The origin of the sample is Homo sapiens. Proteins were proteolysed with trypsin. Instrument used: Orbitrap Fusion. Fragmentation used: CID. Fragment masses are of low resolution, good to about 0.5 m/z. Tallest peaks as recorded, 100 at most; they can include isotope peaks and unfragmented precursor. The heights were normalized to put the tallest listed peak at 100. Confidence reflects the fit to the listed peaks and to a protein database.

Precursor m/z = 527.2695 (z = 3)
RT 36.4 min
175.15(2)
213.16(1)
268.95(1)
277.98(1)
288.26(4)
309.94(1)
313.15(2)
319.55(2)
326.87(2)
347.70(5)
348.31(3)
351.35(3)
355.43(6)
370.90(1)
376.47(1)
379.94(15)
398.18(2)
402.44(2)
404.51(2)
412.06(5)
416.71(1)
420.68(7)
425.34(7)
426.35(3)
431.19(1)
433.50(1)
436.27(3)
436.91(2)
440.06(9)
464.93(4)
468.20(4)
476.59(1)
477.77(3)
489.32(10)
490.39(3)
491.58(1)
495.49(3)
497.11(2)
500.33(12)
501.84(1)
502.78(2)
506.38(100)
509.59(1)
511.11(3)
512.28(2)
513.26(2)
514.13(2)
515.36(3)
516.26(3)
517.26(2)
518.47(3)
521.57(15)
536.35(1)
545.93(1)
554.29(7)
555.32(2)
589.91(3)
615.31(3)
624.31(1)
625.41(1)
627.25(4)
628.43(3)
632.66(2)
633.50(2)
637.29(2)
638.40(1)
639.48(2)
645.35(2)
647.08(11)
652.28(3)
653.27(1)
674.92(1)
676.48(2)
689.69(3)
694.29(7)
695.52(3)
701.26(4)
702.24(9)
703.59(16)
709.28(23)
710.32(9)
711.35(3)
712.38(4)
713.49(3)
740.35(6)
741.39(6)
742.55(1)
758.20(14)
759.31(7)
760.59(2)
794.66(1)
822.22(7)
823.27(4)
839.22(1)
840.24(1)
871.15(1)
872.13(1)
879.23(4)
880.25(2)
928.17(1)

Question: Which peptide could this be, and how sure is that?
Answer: (tmt)-VC(cam)YGLGM(ox)EHLR (prob. 0.99)

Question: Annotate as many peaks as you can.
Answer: 175.15 y1, 288.26 y2, 425.34 y3, 554.29 y4, 701.26 y5, 758.20 y6, 379.94 y6^2+, 436.27 y7^2+, 489.32 b2, 652.28 b3, 709.28 b4, 440.06 b6^2+, 647.08 b9^2+, 703.59 b10^2+, 521.57 precursor-H2O^3+, 426.35 y3 iso1, 490.39 b2 iso1, 555.32 y4 iso1, 653.27 b3 iso1, 710.32 b4 iso1, 759.31 y6 iso1

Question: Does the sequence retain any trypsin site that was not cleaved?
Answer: Zero missed sites.

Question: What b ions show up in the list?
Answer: b2, b3, b4, b6, b9 and b10.

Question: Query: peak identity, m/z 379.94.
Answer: You are looking at y6^2+ at m/z 379.94, which corresponds to the last 6 residues (GMEHLR), charge 2+.

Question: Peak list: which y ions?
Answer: y1, y2, y3, y4, y5, y6 and y7.